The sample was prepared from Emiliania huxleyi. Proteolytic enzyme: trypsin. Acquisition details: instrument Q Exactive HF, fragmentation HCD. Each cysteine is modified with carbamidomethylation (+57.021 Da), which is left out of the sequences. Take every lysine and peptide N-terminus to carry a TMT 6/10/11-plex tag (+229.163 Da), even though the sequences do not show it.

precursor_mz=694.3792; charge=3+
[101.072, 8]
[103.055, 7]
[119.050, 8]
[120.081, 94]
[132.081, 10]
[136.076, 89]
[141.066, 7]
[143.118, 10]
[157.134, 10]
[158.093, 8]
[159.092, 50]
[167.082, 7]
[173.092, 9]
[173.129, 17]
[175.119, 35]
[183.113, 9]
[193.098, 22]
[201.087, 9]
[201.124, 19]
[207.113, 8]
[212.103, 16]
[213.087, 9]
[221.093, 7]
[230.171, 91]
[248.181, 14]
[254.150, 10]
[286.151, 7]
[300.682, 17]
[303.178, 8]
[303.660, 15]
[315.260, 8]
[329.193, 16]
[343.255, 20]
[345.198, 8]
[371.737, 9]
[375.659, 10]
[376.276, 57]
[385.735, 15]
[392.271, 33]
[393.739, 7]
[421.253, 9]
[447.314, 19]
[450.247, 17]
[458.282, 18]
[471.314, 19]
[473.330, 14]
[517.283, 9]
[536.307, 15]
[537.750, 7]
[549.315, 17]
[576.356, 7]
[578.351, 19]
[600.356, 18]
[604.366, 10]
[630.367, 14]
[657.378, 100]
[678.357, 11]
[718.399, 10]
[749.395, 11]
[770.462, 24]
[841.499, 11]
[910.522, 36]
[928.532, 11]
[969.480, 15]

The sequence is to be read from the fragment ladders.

Precursor at m/z 694.3792 and 3+, hence neutral mass 2080.116 Da.

y ions in order from the C-terminus, measured from water plus a proton (19.018):
y1 175.119: +156.101 = R
y2 303.178: +128.059 = Q
y3 450.247: +147.069 = F
y4 549.315: +99.068 = V
y5 678.357: +129.042 = E
y6 749.395: +71.038 = A
y8 969.480: +220.085 = a gap that fits G + Y (order open)
Subtract the last y ion from the whole peptide (MH+): 1111.64 = unidentified residues

The b series goes from the N-terminus, and its starting value is a proton (1.007):
b1 343.255: +342.248 = L/I with the terminal +229.16
b2 471.314: +128.059 = Q
b3 600.356: +129.042 = E
b4 657.378: +57.022 = G
b5 770.462: +113.084 = L/I
b6 841.499: +71.037 = A
b7 928.532: +87.033 = S

b 928.532 plus y 969.480 differs from the neutral mass plus two protons by 184.12 = a gap that fits A + L/I (order open)

Reading, N- to C-terminus: LQEGLAS(184.12 Da)(220.085 Da)AEVFQR (unresolved stretches are given as masses). L = Leu or Ile.

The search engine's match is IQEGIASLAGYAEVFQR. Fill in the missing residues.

Gap 184.12 -> LA (184.121)
Gap 220.085 -> GY (220.085)
Whole peptide: calculated 2080.116 Da, measured 2080.116.

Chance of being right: 99%
Fragment assignments: 175.119 [y1], 303.178 [y2], 450.247 [y3], 549.315 [y4], 678.357 [y5], 749.395 [y6], 969.480 [y8], 343.255 [b1], 471.314 [b2], 600.356 [b3], 657.378 [b4], 770.462 [b5], 841.499 [b6], 928.532 [b7], 158.093 [y1-17], 286.151 [y2-17], 910.522 [b7-18], 315.260 [a1], 173.092 [internal AE-28], 173.129 [internal SL-28], 183.113 [internal SL-18], 193.098 [internal GY-28], 201.087 [internal AE], 201.124 [internal SL], 221.093 [internal GY], 101.072 [immonium Q], 120.081 [immonium F], 136.076 [immonium Y], 230.171 [whole tag]